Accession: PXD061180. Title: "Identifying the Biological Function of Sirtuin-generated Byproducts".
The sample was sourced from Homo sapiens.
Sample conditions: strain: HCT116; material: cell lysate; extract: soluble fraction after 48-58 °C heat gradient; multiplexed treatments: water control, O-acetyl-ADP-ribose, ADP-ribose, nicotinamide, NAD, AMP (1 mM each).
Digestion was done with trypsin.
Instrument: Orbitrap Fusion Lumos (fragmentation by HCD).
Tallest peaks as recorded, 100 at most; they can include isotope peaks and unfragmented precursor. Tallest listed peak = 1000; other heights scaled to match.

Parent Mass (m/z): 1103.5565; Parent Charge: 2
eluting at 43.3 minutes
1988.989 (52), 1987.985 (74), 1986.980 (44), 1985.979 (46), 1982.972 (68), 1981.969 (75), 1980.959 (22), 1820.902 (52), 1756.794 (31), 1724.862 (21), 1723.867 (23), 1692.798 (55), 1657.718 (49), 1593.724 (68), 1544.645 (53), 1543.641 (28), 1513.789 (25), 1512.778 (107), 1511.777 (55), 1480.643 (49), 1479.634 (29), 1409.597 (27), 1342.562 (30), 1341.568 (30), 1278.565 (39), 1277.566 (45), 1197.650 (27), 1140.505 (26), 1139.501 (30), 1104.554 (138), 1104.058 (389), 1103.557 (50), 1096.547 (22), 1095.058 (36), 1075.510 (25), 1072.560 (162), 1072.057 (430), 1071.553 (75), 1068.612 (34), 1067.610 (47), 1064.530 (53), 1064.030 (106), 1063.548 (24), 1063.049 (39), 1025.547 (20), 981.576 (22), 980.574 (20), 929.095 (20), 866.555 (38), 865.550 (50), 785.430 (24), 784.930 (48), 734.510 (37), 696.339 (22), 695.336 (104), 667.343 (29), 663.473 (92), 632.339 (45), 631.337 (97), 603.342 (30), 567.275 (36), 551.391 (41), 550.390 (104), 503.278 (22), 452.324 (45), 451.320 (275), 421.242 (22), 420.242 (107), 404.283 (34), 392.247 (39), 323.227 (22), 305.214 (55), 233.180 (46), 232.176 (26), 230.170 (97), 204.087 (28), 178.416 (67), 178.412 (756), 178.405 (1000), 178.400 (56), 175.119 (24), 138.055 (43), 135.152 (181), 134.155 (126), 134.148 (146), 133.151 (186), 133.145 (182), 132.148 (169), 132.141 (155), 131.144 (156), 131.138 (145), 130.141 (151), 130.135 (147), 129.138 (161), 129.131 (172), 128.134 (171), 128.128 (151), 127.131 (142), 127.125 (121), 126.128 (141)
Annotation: y1 +K[TMTpro] 451.32 | y2 +V 550.39 | y3 +L 663.47 | y4 +A 734.51 | y5 +M 865.55 | y6 +D 980.57 | y7 +S 1067.61 | y11 1511.78 | b1 +[TMTpro]-D 420.24 | b2 +M[Oxidation] 567.28 | b3 +Q 695.34 | b7 1139.50 | b9 +SD 1341.57 | b11 +MA 1543.64 | b2-CH4SO 503.28 | b3-CH4SO 631.34 | b7-CH4SO 1075.51 | b9-CH4SO 1277.57 | b11-CH4SO 1479.63 | a1 392.25 | a3 667.34 | prec-CH4SO++ 1071.55 | prec++ 1103.56 | intact tag 305.21 | reporter ion 126.13 | reporter ion 127.13 | reporter ion 127.13 | reporter ion 128.13 | reporter ion 128.13 | reporter ion 129.13 | reporter ion 129.14 | reporter ion 130.14 | reporter ion 130.14 | reporter ion 131.14 | reporter ion 131.14 | reporter ion 132.14 | reporter ion 132.15 | reporter ion 133.15 | reporter ion 133.15 | reporter ion 134.15 | reporter ion 134.16 | reporter ion 135.15 | b1 isotope 421.24 | y1 isotope 452.32 | y2 isotope 551.39 | b3-CH4SO isotope 632.34 | b3 isotope 696.34 | y5 isotope 866.56 | y6 isotope 981.58 | y7 isotope 1068.61 | b7 isotope 1140.51 | b9-CH4SO isotope 1278.57 | b9 isotope 1342.56 | b11-CH4SO isotope 1480.64
Peptide matches:
#1 [TMTpro]-DM[Oxidation]QPSMESDMALVK[TMTpro]: high
Mods: a TMTpro tag on the N-terminus, oxidation on M2 and a TMTpro tag on K14
Formula: C80[13C]14H158N18[15N]4O31S3
Monoisotopic mass: 2205.0977 Da
Precursor error: +0.4 ppm
Bond coverage: 10 of 13
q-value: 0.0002
Protein's organism: Homo sapiens
Measured neutral mass: 2205.098 Da